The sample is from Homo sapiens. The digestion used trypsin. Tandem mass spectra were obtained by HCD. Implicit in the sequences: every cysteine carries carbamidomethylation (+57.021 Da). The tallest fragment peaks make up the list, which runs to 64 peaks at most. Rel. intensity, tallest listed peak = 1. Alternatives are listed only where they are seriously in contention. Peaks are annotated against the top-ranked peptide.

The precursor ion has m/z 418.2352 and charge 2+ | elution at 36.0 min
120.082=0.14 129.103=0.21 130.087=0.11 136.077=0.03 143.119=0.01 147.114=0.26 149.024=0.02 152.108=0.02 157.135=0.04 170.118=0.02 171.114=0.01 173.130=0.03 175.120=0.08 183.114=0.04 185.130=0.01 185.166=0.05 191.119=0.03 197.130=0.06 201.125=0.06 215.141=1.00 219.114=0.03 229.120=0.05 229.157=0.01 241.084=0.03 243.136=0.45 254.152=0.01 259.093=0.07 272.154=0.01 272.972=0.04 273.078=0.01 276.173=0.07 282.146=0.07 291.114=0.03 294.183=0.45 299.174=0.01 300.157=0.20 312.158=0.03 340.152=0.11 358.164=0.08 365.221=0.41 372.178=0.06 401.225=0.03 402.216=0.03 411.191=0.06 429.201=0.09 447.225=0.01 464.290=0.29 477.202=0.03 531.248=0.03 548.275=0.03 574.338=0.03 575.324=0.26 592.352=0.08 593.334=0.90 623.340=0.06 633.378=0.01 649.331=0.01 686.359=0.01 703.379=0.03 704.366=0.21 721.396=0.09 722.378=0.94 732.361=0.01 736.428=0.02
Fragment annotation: 215.141 [a2+], 722.378 [y6+], 593.334 [y5+], 243.136 [b2+], 294.183 [y2+], 365.221 [y3+], 464.290 [y4+], 147.114 [y1+], 704.366 [y6-H2O+], 129.103 [y1-H2O+], 300.157 [int. Q[Deamidated]VA], 120.082 [imm. F], 130.087 [y1-NH3+], 340.152 [int. EQ[Deamidated]V-H2O], 429.201 [int. EQ[Deamidated]VA], 358.164 [int. EQ[Deamidated]V], 259.093 [int. EQ[Deamidated]], 276.173 [y2-H2O+], 372.178 [b3+], 201.125 [int. Q[Deamidated]V-CO], 229.120 [int. Q[Deamidated]V], 191.119 [int. AF-CO], 241.084 [int. EQ[Deamidated]-H2O], 219.114 [int. AF], 171.114 [int. VA], 447.225 [int. Q[Deamidated]VAF], 143.119 [int. VA-CO]
Top candidate: LEQ[Deamidated]VAFK [99%]
Molecular formula: C39H62N8O12 | Monoisotopic mass: 834.4487 Da | Taxon: Homo sapiens | Precursor neutral mass: 834.456 Da | Residues whose order the peaks leave open: none